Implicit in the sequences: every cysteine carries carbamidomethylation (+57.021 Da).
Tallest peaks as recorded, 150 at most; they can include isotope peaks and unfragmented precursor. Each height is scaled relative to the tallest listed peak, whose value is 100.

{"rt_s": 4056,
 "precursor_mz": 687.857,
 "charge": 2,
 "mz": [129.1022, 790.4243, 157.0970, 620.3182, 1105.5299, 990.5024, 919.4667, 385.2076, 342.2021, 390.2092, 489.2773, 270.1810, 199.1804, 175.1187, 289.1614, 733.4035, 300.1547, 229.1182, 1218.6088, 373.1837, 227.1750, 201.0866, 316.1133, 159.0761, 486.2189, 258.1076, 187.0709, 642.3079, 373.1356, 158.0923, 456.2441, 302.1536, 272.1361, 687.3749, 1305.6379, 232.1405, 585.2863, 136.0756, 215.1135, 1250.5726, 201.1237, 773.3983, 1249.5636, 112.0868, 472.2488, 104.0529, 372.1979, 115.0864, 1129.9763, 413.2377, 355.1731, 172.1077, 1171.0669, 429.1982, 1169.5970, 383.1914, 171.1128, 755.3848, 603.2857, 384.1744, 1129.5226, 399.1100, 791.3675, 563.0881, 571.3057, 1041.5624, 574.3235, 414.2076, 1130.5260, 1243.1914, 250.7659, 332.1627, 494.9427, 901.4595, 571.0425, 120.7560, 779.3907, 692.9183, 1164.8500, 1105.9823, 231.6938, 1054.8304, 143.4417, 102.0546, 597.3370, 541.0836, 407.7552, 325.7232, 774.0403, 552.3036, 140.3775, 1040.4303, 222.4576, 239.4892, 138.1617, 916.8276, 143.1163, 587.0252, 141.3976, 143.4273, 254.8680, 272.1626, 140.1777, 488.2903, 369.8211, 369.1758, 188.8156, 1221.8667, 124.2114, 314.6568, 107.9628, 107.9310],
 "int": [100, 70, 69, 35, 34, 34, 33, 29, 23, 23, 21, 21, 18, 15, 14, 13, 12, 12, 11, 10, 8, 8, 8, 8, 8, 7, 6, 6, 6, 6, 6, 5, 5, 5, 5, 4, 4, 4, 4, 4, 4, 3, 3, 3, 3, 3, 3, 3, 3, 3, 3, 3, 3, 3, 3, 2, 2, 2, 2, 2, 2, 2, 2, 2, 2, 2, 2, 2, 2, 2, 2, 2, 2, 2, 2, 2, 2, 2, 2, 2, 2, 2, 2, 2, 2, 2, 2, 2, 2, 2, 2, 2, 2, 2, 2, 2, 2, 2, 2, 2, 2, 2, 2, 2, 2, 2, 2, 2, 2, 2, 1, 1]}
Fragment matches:
| m/z | ion |
|---|---|
| 175.12 | y1 +R |
| 232.14 | y2 +G |
| 289.16 | y3 +G |
| 390.21 | y4 +T |
| 489.28 | y5 +V |
| 620.32 | y6 +M |
| 733.40 | y7 +L |
| 790.42 | y8 +G |
| 919.47 | y9 +E |
| 990.50 | y10 +A |
| 1105.53 | y11 +D |
| 1218.61 | y12 +L |
| 157.10 | b1 +(carb)-L |
| 270.18 | b2 +L |
| 385.21 | b3 +D |
| 456.24 | b4 +A |
| 585.29 | b5 +E |
| 642.31 | b6 +G |
| 158.09 | y1-NH3 |
| 215.11 | y2-NH3 |
| 272.14 | y3-NH3 |
| 372.20 | y4-H2O |
| 373.18 | y4-NH3 |
| 472.25 | y5-NH3 |
| 603.29 | y6-NH3 |
| 773.40 | y8-NH3 |
| 901.46 | y9-H2O |
| 129.10 | a1 |
| 143.12 | internal-GL-CO |
| 159.08 | internal-TG |
| 171.11 | internal-GL |
| 187.07 | internal-DA |
| 201.09 | internal-AE |
| 201.12 | internal-VT |
| 229.12 | internal-LD |
| 258.11 | internal-AEG |
| 300.15 | internal-LDA |
| 302.15 | internal-GLM |
| 316.11 | internal-DAE |
| 332.16 | internal-MVT |
| 373.14 | internal-DAEG |
| 429.20 | internal-LDAE |
| 102.05 | imm(E) |
| 104.05 | imm(M) |
| 112.09 | imm(R-NH3) |
Best candidate: (carb)-LLDAEGLMVTGGR (prob. 0.99)
Theoretical neutral mass: 1373.6973 Da; Backbone bonds with an ion: 12 of 12; Precursor neutral mass: 1373.699 Da; Residues whose order the peaks leave open: none

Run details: Origin (species): Homo sapiens. Sample conditions: clinical group: histologically normal; time: adult; material: monocytes; extract: basic reversed-phase peptide fractionation; method: basic reversed-phase fractionation, LTQ Orbitrap Velos; fraction: 22. enzyme=trypsin. Fragment ions were generated by HCD.